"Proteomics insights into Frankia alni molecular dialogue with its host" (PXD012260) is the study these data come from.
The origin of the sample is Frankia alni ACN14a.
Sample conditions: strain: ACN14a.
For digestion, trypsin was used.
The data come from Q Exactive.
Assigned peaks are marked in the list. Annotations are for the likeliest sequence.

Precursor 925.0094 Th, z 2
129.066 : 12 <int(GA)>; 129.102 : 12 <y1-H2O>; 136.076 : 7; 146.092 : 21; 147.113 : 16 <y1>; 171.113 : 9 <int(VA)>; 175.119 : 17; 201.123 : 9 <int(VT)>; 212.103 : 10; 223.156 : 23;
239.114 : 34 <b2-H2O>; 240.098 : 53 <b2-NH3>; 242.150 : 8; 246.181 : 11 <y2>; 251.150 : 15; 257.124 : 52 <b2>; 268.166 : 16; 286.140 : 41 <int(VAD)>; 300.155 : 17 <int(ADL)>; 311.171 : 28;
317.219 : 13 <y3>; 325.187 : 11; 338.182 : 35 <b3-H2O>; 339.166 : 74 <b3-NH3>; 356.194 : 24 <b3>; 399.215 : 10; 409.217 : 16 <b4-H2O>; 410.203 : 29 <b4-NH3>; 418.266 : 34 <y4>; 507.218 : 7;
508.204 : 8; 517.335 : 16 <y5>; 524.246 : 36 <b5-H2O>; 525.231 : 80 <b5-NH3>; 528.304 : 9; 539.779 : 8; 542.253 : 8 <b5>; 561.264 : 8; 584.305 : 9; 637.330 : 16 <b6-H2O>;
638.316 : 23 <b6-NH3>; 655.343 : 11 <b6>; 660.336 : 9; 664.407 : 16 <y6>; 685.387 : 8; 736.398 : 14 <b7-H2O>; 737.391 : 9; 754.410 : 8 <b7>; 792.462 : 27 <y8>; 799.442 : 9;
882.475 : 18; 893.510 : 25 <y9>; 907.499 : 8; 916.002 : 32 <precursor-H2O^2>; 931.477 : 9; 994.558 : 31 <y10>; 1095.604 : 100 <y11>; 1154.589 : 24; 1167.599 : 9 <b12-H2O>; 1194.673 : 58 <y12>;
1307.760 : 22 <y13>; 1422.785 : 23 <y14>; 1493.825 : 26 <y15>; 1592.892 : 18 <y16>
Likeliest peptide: QQVADLVTTTGAFVTAVK
Reliability: 99%
Alternative assignments: -
PTMs: none; Chemical formula: C82H137N21O27; Theoretical neutral mass: 1847.9993 Da; Share of listed intensity explained: 78%; Bonds covered: 15 of 17; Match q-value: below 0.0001; From protein: Lipoprotein (FRAAL1402, Q0RQW2); Protein positions: 93-110; Protein's organism: Frankia alni; Measured neutral mass: 1848.004 Da; Order taken from the database: G11-A12